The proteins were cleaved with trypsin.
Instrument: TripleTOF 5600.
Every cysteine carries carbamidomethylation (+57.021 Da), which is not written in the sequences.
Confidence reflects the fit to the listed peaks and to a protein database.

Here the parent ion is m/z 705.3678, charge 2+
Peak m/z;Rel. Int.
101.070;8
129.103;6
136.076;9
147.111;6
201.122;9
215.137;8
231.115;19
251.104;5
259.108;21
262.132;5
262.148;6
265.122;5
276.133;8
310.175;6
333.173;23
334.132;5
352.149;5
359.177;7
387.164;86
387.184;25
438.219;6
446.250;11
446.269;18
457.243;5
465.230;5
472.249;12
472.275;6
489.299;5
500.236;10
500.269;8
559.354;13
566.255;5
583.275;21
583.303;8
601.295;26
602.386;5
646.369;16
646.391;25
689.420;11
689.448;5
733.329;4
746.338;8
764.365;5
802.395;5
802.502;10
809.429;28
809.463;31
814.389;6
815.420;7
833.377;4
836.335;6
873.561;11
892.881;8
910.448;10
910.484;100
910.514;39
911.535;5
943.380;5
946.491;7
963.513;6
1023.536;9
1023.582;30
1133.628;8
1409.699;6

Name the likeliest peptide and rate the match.
[Gln->pyro-Glu]-QFQITYSLLADK, probability 0.99

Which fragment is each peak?
- 101.070: imm Q
- 129.103: y1-H2O+
- 136.076: imm Y
- 147.111: y1+
- 201.122: internal SL
- 215.137: internal IT
- 231.115: a2+
- 259.108: b2+
- 276.133: internal FQ
- 333.173: y3+
- 352.149: internal TYS
- 359.177: a3+
- 387.164: b3+
- 446.269: y4+
- 465.230: internal ITYS
- 559.354: y5+
- 583.275: b5-H2O+
- 601.295: b5+
- 646.369: y6+
- 746.338: b6-H2O+
- 764.365: b6+
- 809.429: y7+
- 833.377: b7-H2O+
- 910.484: y8+
- 1023.582: y9+
- 1133.628: y10-H2O+

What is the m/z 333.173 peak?
m/z 333.173 is labelled y3+, which refers to the last 3 residues (ADK), charge 1+.

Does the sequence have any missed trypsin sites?
No site was missed.

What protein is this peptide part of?
Aldose 1-epimerase family protein (YA0595_21810, A0AAW4E4T4), residues 361 to 372.

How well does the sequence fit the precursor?
That is an error of -2.0 ppm, since the calculated m/z is 705.3692.